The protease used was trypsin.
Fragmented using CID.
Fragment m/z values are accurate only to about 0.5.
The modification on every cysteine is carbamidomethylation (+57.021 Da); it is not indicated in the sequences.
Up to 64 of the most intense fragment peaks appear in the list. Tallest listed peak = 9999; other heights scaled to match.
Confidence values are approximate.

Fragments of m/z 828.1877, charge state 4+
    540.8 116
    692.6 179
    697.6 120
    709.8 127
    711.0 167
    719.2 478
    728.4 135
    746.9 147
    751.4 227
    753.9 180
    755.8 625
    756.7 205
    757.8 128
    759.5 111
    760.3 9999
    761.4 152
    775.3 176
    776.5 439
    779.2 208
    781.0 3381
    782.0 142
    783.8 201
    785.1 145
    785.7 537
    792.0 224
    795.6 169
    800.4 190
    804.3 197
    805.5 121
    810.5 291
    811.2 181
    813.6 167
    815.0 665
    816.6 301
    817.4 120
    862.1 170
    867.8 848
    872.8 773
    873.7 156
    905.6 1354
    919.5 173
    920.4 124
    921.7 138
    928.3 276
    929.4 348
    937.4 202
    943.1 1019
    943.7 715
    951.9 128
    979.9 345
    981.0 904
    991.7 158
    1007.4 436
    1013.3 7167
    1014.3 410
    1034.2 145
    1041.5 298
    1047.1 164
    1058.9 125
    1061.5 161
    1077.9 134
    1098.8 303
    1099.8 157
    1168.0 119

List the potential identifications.
DGTPIILLNDHYTLGSYPQIGTIASYHLTK(+8.01)
Match confidence: near certain, 99%

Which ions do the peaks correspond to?
905.6 is y24³⁺; 943.1 is y25³⁺; 867.8 is y23³⁺; 810.5 is y7-NH3

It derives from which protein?
Allophanate hydrolase subunit 2 (NWMN_0686, A0A0H3KF20), residues 257 to 286.

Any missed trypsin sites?
Zero.

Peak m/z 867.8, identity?
Peak at m/z 867.8, assigned y23³⁺: the last 23 residues (LNDHYTLGSYPQIGTIASYHLTK), charge 3+.